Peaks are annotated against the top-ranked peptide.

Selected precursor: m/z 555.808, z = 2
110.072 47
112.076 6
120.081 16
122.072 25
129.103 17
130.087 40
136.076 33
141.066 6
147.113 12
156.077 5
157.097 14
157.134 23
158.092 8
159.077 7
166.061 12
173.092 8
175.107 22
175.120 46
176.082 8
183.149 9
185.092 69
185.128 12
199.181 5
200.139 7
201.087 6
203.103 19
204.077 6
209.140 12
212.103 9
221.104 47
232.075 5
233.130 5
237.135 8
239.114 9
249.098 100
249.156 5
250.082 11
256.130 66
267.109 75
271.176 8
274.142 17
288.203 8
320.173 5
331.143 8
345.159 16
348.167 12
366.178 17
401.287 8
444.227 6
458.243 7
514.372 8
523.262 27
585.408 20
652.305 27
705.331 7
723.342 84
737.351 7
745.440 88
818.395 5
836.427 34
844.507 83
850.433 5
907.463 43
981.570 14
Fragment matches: y1 +R (175.120), y2 +I (288.203), y3 +I (401.287), y4 +L (514.372), y5 +A (585.408), y6 +C(cam) (745.440), y7 +V (844.507), y8 +H (981.570), b2 +EH (267.109), b3 +V (366.178), y1-17 (158.092), y2-17 (271.176), b2-18 (249.098), b3-18 (348.167), a2 (239.114), internal VC(cam)A (331.143), internal C(cam)AL (345.159), internal VC(cam)AL (444.227), internal C(cam)ALI (458.243), immonium H (110.072)
Proposed peptides:
1) EHVC(cam)ALIIR (0.99)
Chemical formula: C48H83N15O13S; Theoretical neutral mass: 1109.6015 Da; Explained intensity: 42%; Cleavages seen: 8 of 8; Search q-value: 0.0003

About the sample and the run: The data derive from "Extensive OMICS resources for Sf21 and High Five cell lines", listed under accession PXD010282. Species listed for the study: Spodoptera frugiperda and Trichoplusia ni. Peptides were generated by digestion with trypsin. Note that fragments of known charge are reported as if singly charged.